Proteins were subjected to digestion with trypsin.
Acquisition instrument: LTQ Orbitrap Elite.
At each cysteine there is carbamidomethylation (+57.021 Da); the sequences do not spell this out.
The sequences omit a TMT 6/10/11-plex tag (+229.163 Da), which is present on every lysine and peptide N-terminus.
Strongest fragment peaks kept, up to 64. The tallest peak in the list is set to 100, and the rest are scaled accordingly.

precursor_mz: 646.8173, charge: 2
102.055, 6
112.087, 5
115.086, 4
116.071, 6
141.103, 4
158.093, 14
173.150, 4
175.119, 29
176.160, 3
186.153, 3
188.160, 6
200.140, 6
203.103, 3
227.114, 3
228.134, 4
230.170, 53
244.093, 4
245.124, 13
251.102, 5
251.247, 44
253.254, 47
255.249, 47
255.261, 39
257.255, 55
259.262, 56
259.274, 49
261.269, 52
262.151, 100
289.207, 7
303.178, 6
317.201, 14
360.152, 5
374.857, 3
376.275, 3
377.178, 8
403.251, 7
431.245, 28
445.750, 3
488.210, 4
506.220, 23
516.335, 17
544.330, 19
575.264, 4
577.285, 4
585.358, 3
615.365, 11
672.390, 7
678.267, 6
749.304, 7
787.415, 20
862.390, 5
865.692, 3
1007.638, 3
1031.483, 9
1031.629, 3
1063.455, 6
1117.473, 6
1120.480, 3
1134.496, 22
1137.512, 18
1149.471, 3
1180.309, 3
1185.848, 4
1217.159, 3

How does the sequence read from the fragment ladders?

The uncharged mass of the precursor at m/z 646.8173 (2+) is 1291.620 Da.

y ions in order from the C-terminus, measured from water plus a proton (19.018):
y1 175.119: +156.101 = R
y2 262.151: +87.032 = S
y3 377.178: +115.027 = D
y4 506.220: +129.042 = E
y6 678.267: +172.047 = a mass that would fit D + G
y7 749.304: +71.037 = A
y8 862.390: +113.086 = L/I
Beyond the last y ion, up to the whole peptide (MH+): 430.24 = a mass that would fit N + S, after taking off the terminal +229.16

Here is the b series, read from the N-terminus and starting from a proton (1.007):
b1 317.201: +316.194 = S with the terminal +229.16
b2 431.245: +114.044 = N
b3 544.330: +113.085 = L/I
b4 615.365: +71.035 = A
b5 672.390: +57.025 = G
b6 787.415: +115.025 = D
b8 1031.483: +244.068 = a mass that would fit D + E
MH+ - H2O - last b ion: 243.13 = a mass that would fit R + S

SNLAGDEDSR, calculated mass 1291.621 Da, is the peptide that was matched. Note that the steps do not separate L from I.

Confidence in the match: almost certain
Interpreted peaks: 102.055 E immonium; 112.087 R-NH3 immonium; 158.093 y1-NH3; 175.119 y1; 230.170 cleaved tag; 244.093 int(AGD); 245.124 y2-NH3; 262.151 y2; 289.207 a1; 317.201 b1; 360.152 y3-NH3; 377.178 y3; 403.251 a2; 431.245 b2; 488.210 y4-H2O; 506.220 y4; 516.335 a3; 544.330 b3; 615.365 b4; 672.390 b5; 678.267 y6; 749.304 y7; 787.415 b6; 862.390 y8; 1031.483 b8